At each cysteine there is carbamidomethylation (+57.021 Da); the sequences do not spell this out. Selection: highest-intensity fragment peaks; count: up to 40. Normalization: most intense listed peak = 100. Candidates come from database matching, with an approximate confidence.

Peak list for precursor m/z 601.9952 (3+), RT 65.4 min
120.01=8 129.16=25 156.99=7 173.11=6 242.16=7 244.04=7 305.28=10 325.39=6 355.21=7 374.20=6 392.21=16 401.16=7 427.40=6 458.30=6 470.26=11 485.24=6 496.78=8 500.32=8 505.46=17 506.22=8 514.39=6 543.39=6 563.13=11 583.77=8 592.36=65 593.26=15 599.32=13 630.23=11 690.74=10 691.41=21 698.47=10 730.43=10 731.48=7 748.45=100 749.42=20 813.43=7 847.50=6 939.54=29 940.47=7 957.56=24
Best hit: KLLDEVDGSVGVSLSGTK 0.99
Modifications: none; Calculated monoisotopic mass: 1802.9626 Da; Intensity explained: 73%; Backbone bonds with an ion: 12 of 17; Neutral mass: 1802.964 Da
Marked peaks:
| m/z | ion |
|---|---|
| 129.16 | y1-H2O+ |
| 242.16 | b2+ |
| 305.28 | y3+ |
| 355.21 | b3+ |
| 374.20 | y4-H2O+ |
| 392.21 | y4+ |
| 470.26 | b4+ or b9-H2O++ |
| 505.46 | y5+ |
| 592.36 | y6+ |
| 593.26 | y6+ isotope |
| 599.32 | b5+ |
| 691.41 | y7+ |
| 698.47 | b6+ |
| 730.43 | y8-H2O+ |
| 748.45 | y8+ |
| 749.42 | y8+ isotope |
| 813.43 | b7+ |
| 847.50 | y9+ |
| 939.54 | b9-H2O+ |
| 957.56 | b9+ |

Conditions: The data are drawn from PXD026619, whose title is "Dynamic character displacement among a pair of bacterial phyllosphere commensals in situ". Species in the dataset: Rhizobium sp. Leaf68 and Sphingomonas sp. Leaf257. The protease here was trypsin. Instrument: Orbitrap Fusion, HCD. The fragment scans are low resolution (about ±0.5 m/z).